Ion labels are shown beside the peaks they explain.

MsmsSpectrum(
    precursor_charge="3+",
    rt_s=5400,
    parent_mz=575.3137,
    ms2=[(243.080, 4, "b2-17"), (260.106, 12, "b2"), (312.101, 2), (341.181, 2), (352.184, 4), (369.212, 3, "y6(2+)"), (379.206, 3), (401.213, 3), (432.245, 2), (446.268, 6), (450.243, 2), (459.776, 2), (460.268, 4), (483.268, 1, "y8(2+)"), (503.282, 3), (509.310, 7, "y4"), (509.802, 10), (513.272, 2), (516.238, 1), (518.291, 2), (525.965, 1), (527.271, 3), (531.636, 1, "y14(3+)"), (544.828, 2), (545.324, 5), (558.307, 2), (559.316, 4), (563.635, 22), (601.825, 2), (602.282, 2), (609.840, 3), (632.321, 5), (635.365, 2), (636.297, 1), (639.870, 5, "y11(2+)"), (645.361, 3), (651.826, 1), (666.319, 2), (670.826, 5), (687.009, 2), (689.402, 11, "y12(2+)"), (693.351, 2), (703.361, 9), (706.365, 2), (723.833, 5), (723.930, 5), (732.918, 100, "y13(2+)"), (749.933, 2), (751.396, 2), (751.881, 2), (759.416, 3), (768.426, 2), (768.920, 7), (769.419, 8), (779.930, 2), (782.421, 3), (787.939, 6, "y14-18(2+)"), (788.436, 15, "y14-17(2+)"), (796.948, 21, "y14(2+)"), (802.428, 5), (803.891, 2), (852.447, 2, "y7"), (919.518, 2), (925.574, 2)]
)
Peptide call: MQSVLSLIDLDYAKK
Confidence: 99%
Competing matches: -
Mods: none
Molecular formula: C77H130N18O24S
Calculated monoisotopic mass: 1722.9226 Da
Explained intensity: 52%
Cleavages seen: 8 of 14
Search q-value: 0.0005
Measured neutral mass: 1722.919 Da

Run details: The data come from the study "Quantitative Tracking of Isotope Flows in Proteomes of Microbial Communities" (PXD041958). Sample conditions: organism: acid mine drainage microbial community; material: biofilm; time: time point 0; setting: laboratory bioreactor, 40 °C, aerobic. Proteins were digested with trypsin. Fragmentation: CID; instrument: LTQ Orbitrap Velos.